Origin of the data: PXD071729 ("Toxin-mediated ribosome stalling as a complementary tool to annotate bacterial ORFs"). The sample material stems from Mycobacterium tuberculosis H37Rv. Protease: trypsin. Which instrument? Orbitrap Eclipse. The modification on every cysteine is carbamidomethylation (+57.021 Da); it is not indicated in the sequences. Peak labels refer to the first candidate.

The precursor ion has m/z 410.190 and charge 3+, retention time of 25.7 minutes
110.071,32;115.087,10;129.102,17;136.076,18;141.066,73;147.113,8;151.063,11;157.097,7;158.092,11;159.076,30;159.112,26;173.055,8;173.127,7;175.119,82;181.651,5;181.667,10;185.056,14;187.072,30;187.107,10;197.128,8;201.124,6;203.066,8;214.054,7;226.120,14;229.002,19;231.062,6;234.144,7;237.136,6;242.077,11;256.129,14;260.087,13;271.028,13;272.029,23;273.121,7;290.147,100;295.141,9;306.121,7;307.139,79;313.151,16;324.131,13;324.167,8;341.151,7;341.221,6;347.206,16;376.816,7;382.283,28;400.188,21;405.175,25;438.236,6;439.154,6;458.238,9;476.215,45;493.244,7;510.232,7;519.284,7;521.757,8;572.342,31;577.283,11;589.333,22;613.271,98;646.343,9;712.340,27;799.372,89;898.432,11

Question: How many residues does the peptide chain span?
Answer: 12 residues.

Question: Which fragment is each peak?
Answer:
mz,ion
175.119,y1
290.147,y2
405.175,y3
476.215,y4
613.271,y5
307.139,y5(2+)
712.340,y6
799.372,y7
400.188,y7(2+)
898.432,y8
493.244,y9(2+)
521.757,y10(2+)
187.072,b2
158.092,y1-17
273.121,y2-17
159.076,a2
159.112,SV-28 internal
173.055,DG internal
187.107,SV internal
203.066,DD-28 internal
231.062,DD internal
237.136,VH internal
242.077,DGS-18 internal
260.087,DGS internal
324.131,HAD internal
324.167,SVH internal
110.071,immonium H

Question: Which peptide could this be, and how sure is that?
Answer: ADGSVSVHADDR
Assignment confidence: very high, 99%

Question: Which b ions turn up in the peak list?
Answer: b2.

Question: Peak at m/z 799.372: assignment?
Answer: m/z 799.372 corresponds to y7, i.e. the last 7 residues (SVHADDR), charge 1+.

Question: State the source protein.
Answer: Endonuclease NucS (nucS, P9WIY5), residues 34 to 45.